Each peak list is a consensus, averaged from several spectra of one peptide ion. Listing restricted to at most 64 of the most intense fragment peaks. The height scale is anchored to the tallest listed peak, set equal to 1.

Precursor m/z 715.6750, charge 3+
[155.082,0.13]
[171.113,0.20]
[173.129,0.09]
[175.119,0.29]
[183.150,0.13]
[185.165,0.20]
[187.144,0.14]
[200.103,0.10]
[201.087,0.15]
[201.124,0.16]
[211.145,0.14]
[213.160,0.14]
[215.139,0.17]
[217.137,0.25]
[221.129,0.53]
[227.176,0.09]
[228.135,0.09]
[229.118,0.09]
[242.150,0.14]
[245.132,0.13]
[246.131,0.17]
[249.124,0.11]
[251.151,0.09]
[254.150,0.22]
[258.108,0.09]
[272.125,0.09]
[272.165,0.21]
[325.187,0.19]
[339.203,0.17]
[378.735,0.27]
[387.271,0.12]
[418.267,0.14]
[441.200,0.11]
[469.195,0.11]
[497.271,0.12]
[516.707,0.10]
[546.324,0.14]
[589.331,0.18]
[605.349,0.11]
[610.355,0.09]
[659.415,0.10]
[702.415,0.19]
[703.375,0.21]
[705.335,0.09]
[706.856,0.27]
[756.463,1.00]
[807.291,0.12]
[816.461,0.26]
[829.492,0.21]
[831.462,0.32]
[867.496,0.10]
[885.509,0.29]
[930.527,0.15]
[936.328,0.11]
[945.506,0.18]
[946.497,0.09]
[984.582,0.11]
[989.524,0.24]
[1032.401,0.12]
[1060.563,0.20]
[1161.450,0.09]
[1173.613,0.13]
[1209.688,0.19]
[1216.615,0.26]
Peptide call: TFC(+305.07)AHAPGAVEPLQSAIK
Match confidence: 0.90
Modified residues: glutathionylation on C3; Formula: C92H145N25O30S2; Calculated monoisotopic mass: 2144.0031 Da; Explained intensity: 41%; Bonds covered: 8 of 17; Protein: NADH-quinone oxidoreductase subunit F (nuoF, P31979); Organism: Escherichia coli
Assignments: y4-NH3^2+ = 201.124, a2 = 221.129, int(GAV) = 228.135, b2 = 249.124, int(SAI-H2O) = 254.150, int(SAI) = 272.165, int(PGAV) = 325.187, int(PLQ) = 339.203, y7^2+ = 378.735, y4 = 418.267, int(PLQSA) = 497.271, y5 = 546.324, y12^2+ = 605.349, int(PLQSAI) = 610.355, y6 = 659.415, y7 = 756.463, y8-H2O = 867.496, y8 = 885.509, b6 = 936.328, y9 = 984.582, b9 = 1161.450, y12 = 1209.688

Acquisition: Sample from Escherichia coli. Precursors were fragmented using HCD.